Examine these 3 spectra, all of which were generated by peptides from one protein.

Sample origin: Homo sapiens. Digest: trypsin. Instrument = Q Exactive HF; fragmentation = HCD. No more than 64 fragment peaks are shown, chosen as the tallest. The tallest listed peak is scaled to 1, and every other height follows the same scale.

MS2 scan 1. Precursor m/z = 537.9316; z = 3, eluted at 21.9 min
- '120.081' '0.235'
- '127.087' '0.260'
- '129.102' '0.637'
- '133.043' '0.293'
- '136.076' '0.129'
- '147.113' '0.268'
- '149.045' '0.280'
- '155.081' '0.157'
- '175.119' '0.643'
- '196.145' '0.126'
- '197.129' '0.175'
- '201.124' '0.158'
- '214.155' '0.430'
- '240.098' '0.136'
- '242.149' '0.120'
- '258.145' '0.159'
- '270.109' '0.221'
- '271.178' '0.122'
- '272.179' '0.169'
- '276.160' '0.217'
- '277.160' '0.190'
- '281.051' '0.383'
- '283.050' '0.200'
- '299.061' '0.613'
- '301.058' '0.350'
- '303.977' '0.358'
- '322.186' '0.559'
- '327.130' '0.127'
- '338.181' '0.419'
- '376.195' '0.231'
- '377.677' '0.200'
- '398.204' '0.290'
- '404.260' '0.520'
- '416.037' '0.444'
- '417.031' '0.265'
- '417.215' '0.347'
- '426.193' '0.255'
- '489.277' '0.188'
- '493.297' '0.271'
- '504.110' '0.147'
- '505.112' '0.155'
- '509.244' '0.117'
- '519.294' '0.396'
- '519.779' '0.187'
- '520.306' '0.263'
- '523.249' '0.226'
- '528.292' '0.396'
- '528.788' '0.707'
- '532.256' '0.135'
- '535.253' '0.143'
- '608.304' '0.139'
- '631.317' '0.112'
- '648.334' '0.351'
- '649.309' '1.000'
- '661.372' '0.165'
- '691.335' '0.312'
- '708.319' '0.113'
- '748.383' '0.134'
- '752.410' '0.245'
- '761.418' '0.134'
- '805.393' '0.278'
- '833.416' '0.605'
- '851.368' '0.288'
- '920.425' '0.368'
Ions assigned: y1 = 147.113; y3 = 404.260; y4 = 519.294; y6 = 691.335; y7 = 851.368; b4 = 535.253; b5 = 648.334; b6 = 761.418; y1-H2O = 129.102; parent-NH3 3+ = 532.256; immonium C(cam) = 133.043; immonium Y = 136.076
First choice: KNYELLC[Carbamidomethyl]GDN[Deamidated]TRK (very strong)

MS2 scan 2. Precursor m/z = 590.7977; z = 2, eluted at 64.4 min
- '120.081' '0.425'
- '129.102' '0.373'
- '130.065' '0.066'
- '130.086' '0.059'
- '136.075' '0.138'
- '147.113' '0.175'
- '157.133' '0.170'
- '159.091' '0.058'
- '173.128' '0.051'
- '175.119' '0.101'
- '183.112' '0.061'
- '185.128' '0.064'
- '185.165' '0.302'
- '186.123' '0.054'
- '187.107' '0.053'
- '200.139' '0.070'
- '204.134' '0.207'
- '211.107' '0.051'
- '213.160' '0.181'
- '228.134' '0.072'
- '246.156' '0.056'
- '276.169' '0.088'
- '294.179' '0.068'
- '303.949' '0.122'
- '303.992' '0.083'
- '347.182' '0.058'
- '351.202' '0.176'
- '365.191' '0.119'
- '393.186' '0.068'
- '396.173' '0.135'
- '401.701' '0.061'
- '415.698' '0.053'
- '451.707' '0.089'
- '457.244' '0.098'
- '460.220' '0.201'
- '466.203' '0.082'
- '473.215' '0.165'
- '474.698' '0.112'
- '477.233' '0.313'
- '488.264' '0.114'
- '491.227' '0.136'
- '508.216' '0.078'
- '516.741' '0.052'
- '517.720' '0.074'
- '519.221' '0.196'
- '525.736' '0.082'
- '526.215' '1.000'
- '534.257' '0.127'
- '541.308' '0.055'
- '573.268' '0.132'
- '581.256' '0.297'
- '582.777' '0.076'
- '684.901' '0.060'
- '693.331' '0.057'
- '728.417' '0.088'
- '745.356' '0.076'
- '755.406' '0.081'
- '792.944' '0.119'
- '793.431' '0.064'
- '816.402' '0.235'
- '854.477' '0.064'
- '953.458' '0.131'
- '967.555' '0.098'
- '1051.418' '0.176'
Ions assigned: y1 = 147.113; y2 = 204.134; y3 = 351.202; y4 = 488.264; y6 = 745.356; y7 = 816.402; y8 = 953.458; y8 2+ = 477.233; y9 2+ = 534.257; b2 = 228.134; b3 = 365.191; b6 = 693.331; b7 2+ = 415.698; y1-H2O = 129.102; y1-NH3 = 130.086; y2-H2O = 186.123; y2-NH3 = 187.107; y9-NH3 2+ = 525.736; b2-NH3 = 211.107; b3-H2O = 347.182; a2 = 200.139; int HAQE = 466.203; immonium F = 120.081
First choice: LNHAQEHFGK (very strong)

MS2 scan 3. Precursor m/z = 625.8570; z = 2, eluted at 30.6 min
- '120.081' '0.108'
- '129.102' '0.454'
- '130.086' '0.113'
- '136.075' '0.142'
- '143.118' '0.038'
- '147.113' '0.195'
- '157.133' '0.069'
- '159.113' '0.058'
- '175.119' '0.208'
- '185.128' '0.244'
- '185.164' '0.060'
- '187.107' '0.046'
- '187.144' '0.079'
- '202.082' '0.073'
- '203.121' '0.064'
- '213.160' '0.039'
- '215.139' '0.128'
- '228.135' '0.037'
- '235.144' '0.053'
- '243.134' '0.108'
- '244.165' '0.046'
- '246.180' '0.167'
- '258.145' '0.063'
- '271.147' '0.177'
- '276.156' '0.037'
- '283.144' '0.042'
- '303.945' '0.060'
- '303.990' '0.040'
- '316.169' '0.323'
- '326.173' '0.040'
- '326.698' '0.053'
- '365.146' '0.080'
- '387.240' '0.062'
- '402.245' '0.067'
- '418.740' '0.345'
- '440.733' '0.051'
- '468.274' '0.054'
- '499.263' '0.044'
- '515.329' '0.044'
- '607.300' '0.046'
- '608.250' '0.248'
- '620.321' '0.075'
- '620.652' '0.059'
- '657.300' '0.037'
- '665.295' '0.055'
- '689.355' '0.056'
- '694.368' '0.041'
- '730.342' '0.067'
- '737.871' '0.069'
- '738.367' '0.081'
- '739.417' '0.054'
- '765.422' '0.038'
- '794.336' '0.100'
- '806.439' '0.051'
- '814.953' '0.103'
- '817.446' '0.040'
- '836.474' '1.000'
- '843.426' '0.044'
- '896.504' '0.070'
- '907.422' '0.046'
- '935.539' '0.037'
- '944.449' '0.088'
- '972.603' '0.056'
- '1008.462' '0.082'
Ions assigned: y1 = 175.119; y5 = 515.329; y6 2+ = 326.698; y7 = 739.417; y8 = 836.474; y8 2+ = 418.740; y9 = 935.539; y9 2+ = 468.274; b2 = 185.128; b3 = 316.169; a2 = 157.133
First choice: LAMVPSHAVVAR (very strong)

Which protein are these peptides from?
Serotransferrin (TF, Q29443, Bos taurus).

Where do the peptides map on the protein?
KNYELLCGDNTRK (244-256), LAMVPSHAVVAR (266-277), LNHAQEHFGK (290-299).

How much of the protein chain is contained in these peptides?
35 of 704 amino acid residues (5%).